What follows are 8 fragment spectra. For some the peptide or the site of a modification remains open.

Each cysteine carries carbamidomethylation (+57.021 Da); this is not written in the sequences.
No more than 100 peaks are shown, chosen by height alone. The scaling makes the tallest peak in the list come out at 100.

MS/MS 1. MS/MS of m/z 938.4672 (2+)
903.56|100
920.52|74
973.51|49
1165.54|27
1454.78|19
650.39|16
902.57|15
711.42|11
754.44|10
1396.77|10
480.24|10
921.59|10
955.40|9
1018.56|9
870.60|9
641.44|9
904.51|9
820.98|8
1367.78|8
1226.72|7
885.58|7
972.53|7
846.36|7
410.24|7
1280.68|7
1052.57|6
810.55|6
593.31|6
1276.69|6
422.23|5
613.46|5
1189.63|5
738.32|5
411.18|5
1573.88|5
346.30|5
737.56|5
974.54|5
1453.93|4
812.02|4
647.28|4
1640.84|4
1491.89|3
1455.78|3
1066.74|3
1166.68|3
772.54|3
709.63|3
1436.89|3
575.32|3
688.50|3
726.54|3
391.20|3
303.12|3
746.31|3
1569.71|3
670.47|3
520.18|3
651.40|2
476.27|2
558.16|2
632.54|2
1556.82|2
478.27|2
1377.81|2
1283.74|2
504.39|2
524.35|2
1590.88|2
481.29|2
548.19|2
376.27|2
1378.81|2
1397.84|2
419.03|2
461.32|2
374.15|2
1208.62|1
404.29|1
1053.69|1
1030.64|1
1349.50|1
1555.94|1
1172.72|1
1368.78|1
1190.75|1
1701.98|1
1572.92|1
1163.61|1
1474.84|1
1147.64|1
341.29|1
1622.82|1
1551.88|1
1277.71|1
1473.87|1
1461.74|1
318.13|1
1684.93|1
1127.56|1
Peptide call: K(+8.01)VADSSDFDGPVGIGHTR(+10.01)
Match probability: 0.99
Fragment matches:
- y9+, 903.56
- b9+, 973.51
- y11+, 1165.54
- y14+, 1454.78
- y6+, 650.39
- b7+, 711.42
- b14+, 1396.77
- y4+, 480.24
- b9-H2O+, 955.40
- y10+, 1018.56
- y17++, 870.60
- y9+ 13C, 904.51
- y16++, 820.98
- y13+, 1367.78
- b12+, 1226.72
- y9-H2O+, 885.58
- y12+, 1280.68
- y5+, 593.31
- b4+, 422.23
- b16-NH3+, 1573.88
- b9+ 13C, 974.54
- y16+, 1640.84
- y14+ 13C, 1455.78
- y11+ 13C, 1166.68
- y5-H2O+, 575.32
- y15+, 1569.71
- y6+ 13C, 651.40
- b13+, 1283.74
- b14+ 13C, 1397.84
- b12-H2O+, 1208.62
- b11+, 1127.56

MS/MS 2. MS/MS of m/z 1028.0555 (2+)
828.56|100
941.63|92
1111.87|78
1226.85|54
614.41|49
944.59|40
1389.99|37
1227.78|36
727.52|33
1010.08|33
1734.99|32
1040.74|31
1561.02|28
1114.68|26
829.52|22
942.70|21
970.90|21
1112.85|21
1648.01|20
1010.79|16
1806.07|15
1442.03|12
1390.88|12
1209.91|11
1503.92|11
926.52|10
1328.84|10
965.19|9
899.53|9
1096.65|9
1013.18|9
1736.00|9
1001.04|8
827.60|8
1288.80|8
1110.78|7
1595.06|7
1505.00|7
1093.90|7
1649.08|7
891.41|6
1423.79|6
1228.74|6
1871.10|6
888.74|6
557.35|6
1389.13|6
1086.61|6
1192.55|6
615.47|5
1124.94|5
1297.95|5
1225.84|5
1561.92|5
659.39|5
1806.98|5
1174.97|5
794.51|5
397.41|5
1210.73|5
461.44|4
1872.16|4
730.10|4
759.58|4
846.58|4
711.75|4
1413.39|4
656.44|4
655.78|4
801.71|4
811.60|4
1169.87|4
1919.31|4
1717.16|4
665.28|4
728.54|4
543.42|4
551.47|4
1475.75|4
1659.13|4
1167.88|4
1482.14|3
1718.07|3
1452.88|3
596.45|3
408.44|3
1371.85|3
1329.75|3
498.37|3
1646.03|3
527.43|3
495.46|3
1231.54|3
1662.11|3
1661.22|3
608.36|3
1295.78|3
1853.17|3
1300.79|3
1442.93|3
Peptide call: K(+8.01)LASSGNYDAVITLGCVIR(+10.01)
Match probability: 0.99
Fragment matches:
- y7+, 828.56
- y8+, 941.63
- y10+, 1111.87
- y11+, 1226.85
- y5+, 614.41
- b9+, 944.59
- y12+, 1389.99
- y6+, 727.52
- y16+, 1734.99
- y9+, 1040.74
- y14+, 1561.02
- b11+, 1114.68
- b8+, 829.52
- y8+ 13C, 942.70
- y10+ 13C, 1112.85
- y15+, 1648.01
- y17+, 1806.07
- b14+, 1442.03
- y12+ 13C, 1390.88
- b12-H2O+ or y11-NH3+, 1209.91
- y13+, 1503.92
- b9-H2O+, 926.52
- b13+, 1328.84
- b11-H2O+, 1096.65
- y16+ 13C, 1736.00
- y13+ 13C, 1505.00
- y15+ 13C, 1649.08
- b18+, 1871.10
- y4+, 557.35
- y5+ 13C, 615.47
- y14+ 13C, 1561.92
- y17+ 13C, 1806.98
- y3+, 397.41
- b18+ 13C, 1872.16
- y6+ 13C, 728.54
- y5-H2O+, 596.45
- b4+, 408.44
- y12-H2O+, 1371.85
- b13+ 13C, 1329.75
- b5+, 495.46
- b18-H2O+, 1853.17
- a13+, 1300.79
- b14+ 13C, 1442.93

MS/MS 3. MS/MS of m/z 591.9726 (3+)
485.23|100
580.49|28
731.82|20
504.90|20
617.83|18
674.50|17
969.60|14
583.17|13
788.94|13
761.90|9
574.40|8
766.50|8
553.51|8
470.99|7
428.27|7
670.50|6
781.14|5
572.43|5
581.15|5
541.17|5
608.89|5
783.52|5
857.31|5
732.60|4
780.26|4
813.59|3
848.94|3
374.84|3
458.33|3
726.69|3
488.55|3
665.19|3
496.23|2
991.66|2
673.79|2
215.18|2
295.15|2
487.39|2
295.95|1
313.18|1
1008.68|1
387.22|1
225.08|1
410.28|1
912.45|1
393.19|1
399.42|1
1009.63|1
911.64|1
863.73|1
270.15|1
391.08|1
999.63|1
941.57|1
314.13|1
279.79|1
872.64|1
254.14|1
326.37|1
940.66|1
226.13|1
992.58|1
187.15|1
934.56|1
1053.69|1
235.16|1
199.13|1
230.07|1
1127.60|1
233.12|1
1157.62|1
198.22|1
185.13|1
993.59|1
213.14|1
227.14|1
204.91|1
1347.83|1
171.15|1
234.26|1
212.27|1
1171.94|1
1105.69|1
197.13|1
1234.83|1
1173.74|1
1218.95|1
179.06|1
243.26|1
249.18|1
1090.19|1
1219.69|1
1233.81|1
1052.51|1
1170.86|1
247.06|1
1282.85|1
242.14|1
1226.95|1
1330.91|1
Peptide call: IVDFQYPQLNEIER(+10.01)
Match probability: 0.65
Fragment matches:
- y8++, 504.90
- b11++, 674.50
- b6+, 766.50
- y5+, 670.50
- y6+, 783.52
- b8+, 991.66
- b8+ 13C, 992.58

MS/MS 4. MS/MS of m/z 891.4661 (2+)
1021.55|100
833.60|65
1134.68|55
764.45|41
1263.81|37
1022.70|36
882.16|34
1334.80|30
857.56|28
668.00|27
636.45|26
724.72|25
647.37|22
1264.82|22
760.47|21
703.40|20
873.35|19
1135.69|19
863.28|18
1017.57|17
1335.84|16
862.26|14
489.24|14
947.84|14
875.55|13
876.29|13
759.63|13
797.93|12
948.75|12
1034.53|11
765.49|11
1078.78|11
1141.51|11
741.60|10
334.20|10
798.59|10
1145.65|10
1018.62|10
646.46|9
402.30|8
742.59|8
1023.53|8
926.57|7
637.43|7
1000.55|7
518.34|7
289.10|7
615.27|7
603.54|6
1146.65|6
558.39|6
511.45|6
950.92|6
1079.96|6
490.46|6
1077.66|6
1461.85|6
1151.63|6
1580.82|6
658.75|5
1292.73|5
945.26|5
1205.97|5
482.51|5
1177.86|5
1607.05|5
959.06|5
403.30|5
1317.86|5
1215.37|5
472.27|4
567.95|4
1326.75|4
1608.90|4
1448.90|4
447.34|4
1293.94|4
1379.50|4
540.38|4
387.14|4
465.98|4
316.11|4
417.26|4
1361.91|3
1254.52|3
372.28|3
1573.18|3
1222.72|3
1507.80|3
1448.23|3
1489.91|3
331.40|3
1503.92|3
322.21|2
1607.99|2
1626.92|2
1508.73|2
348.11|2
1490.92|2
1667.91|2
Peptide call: DAFLAELKEQFSQVR with an M+1 precursor
Match probability: 0.99
Fragment matches:
- y8+, 1021.55
- y14++, 833.60
- y9+, 1134.68
- y6+, 764.45
- y10+, 1263.81
- y8+ 13C, 1022.70
- prec-H2O++, 882.16
- y11+, 1334.80
- y11++, 668.00
- y5+, 636.45
- y12++, 724.72
- b6+, 647.37
- y10+ 13C, 1264.82
- b7+, 760.47
- y9+ 13C, 1135.69
- b9+, 1017.57
- y11+ 13C, 1335.84
- y4+, 489.24
- y7-H2O+, 875.55
- y13++, 797.93
- y6+ 13C, 765.49
- b3+, 334.20
- b10+, 1145.65
- b9+ 13C, 1018.62
- y3+, 402.30
- y5+ 13C, 637.43
- b9-NH3+, 1000.55
- b5+, 518.34
- b10+ 13C, 1146.65
- y8++, 511.45
- b11+, 1292.73
- y4-NH3+, 472.27
- y9++, 567.95
- b3-H2O+, 316.11
- b13+, 1507.80
- b13-H2O+, 1489.91
- b13+ 13C, 1508.73
- b13-H2O+ 13C, 1490.92

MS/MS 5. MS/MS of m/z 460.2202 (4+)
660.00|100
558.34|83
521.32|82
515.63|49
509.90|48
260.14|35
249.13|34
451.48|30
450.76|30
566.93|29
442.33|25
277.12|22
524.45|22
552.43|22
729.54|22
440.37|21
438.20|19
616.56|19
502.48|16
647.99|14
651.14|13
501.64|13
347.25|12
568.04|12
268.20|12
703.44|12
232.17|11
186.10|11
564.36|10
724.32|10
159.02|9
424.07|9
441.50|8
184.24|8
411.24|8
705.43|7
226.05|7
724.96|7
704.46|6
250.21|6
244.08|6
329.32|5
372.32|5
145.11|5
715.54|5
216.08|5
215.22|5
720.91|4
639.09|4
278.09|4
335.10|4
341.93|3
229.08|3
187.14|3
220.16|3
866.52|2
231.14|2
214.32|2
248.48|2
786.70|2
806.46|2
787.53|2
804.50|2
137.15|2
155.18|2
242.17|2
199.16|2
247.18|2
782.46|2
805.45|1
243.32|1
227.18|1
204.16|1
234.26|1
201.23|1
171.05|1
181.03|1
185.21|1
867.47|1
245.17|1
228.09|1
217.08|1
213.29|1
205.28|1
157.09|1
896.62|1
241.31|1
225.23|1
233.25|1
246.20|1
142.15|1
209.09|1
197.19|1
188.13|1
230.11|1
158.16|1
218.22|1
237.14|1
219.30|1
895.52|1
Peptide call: FENESVEHFANHEIK(+8.01)
Match probability: 0.50
Close rivals: FENESVEHFANHELK(+8.01) [0.50]
Fragment matches, assuming the first:
- y11++, 660.00
- y13+++, 521.32
- a2+, 249.13
- y9++, 566.93
- b2+, 277.12
- b13+++, 524.45
- y11+++, 440.37
- y10++, 616.56
- y8++, 502.48
- y2+, 268.20
- y14+++, 564.36
- y12++, 724.32
- y7+, 866.52
- y1-H2O+, 137.15
- y7+ 13C, 867.47

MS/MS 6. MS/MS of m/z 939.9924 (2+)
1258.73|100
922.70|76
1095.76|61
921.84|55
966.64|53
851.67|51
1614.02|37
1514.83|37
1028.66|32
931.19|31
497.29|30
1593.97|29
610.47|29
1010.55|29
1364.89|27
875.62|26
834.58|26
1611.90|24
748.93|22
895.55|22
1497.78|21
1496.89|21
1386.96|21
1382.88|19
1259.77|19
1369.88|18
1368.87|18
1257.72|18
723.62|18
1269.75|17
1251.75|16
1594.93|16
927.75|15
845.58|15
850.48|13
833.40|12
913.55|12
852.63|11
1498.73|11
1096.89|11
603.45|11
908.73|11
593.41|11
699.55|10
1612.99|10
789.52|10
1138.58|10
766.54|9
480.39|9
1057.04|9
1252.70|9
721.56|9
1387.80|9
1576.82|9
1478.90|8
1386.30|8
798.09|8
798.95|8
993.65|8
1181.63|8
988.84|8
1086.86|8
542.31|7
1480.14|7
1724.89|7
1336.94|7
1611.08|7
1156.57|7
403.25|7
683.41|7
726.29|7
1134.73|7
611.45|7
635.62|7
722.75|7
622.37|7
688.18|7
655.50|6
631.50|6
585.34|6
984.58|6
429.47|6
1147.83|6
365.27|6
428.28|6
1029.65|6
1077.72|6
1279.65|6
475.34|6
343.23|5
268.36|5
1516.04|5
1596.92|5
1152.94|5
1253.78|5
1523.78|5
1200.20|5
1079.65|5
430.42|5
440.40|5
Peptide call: EK(+8.01)VQQYEDQIINDLK(+8.01)
Match probability: 0.99
Fragment matches:
- y10+, 1258.73
- y9+, 1095.76
- y8+, 966.64
- y7+, 851.67
- y13+, 1614.02
- y12+, 1514.83
- b8+, 1028.66
- prec-H2O++, 931.19
- y4+, 497.29
- b13-H2O+, 1593.97
- y5+, 610.47
- b8-H2O+, 1010.55
- b11-H2O+, 1364.89
- y14++, 875.62
- y7-NH3+, 834.58
- b13+, 1611.90
- b7-H2O+, 895.55
- b12+, 1496.89
- y11+, 1386.96
- b11+, 1382.88
- y10+ 13C, 1259.77
- y11-NH3+, 1369.88
- y11-H2O+, 1368.87
- y6+, 723.62
- b10+, 1269.75
- b10-H2O+, 1251.75
- b13-H2O+ 13C, 1594.93
- b7+, 913.55
- y7+ 13C, 852.63
- y9+ 13C, 1096.89
- b5-H2O+, 603.45
- a5+ or y5-NH3+, 593.41
- b13+ 13C, 1612.99
- b9-H2O+, 1138.58
- b6-H2O+, 766.54
- y4-NH3+, 480.39
- y11+ 13C, 1387.80
- b12-H2O+, 1478.90
- b14+, 1724.89
- b9+, 1156.57
- y5+ 13C, 611.45
- b8+ 13C, 1029.65
- y9-H2O+, 1077.72
- b4-H2O+, 475.34
- y2+, 268.36
- y13-NH3+, 1596.92

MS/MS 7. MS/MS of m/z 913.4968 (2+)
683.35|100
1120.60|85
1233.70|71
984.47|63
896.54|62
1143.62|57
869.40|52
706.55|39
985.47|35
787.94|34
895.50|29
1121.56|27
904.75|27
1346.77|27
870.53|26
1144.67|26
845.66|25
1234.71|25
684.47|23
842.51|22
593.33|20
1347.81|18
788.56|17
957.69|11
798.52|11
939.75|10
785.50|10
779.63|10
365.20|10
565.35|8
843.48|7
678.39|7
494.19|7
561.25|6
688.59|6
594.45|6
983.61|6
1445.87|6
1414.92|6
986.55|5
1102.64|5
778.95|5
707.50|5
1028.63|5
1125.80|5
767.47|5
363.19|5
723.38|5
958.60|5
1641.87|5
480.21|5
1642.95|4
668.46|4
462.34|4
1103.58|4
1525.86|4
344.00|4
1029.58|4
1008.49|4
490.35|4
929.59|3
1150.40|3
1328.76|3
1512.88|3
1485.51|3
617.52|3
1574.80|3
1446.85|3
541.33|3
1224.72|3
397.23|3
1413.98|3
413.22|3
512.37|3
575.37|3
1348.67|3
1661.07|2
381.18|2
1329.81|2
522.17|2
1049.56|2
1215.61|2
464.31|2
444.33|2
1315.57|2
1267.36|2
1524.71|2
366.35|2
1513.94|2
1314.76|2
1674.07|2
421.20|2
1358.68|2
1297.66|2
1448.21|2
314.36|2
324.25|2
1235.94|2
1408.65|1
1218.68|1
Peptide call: K(+8.01)DEVIIK(+8.01)DADGNVVER(+10.01)
Match probability: 0.99
Fragment matches:
- y6+, 683.35
- y10+, 1120.60
- y11+, 1233.70
- y9+, 984.47
- b10+, 1143.62
- y8+, 869.40
- b6+, 706.55
- y9+ 13C, 985.47
- y14++, 787.94
- y10+ 13C, 1121.56
- prec-H2O++, 904.75
- y12+, 1346.77
- y8+ 13C, 870.53
- b10+ 13C, 1144.67
- y15++, 845.66
- y11+ 13C, 1234.71
- y6+ 13C, 684.47
- b7+, 842.51
- b5+, 593.33
- y12+ 13C, 1347.81
- b8+, 957.69
- y7+, 798.52
- a5+, 565.35
- b7+ 13C, 843.48
- a6+, 678.39
- b5+ 13C, 594.45
- y13+, 1445.87
- y10-H2O+, 1102.64
- b6+ 13C, 707.50
- b9+, 1028.63
- b3-H2O+, 363.19
- y13++, 723.38
- b8+ 13C, 958.60
- b15+, 1641.87
- b4+, 480.21
- b15+ 13C, 1642.95
- b4-H2O+, 462.34
- b9+ 13C, 1029.58
- a8+, 929.59
- y12-H2O+, 1328.76
- b14+, 1512.88
- y11++, 617.52
- y14+, 1574.80
- y13+ 13C, 1446.85
- y3+, 413.22
- y4+, 512.37
- b5-H2O+, 575.37
- b3+, 381.18
- y11-H2O+, 1215.61
- b14+ 13C, 1513.94
- b12+, 1314.76
- b12-NH3+, 1297.66

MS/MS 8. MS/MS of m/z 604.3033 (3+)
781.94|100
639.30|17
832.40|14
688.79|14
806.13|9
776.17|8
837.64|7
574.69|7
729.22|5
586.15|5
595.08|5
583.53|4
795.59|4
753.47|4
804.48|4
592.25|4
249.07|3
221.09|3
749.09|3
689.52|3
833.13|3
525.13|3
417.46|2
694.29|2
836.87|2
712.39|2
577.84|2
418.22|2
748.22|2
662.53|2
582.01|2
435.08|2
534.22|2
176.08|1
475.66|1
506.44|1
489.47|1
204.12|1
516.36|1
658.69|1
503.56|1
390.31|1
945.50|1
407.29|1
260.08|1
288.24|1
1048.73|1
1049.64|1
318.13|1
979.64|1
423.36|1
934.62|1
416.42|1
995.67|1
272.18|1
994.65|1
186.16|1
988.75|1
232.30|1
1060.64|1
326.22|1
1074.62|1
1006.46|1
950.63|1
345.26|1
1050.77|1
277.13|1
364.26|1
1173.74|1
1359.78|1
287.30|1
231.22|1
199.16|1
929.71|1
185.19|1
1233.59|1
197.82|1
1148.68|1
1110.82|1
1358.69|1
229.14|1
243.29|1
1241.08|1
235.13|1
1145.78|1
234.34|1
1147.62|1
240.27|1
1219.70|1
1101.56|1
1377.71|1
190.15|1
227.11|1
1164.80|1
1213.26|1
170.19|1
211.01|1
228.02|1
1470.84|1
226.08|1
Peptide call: FTGEVEVVDGGFRVN(+0.98)GK
Match probability: 0.85
Fragment matches:
- y15++, 781.94
- y12++, 639.30
- y16++, 832.40
- y11++, 574.69
- b15-H2O++, 795.59
- y14++, 753.47
- b15++, 804.48
- b2+, 249.07
- a2+, 221.09
- y10++, 525.13

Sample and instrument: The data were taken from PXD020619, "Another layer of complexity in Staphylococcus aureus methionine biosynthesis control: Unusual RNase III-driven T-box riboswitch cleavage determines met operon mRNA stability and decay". Biological source: Staphylococcus aureus subsp. aureus str. Newman. The protease used was trypsin. Fragment m/z values are accurate only to about 0.5.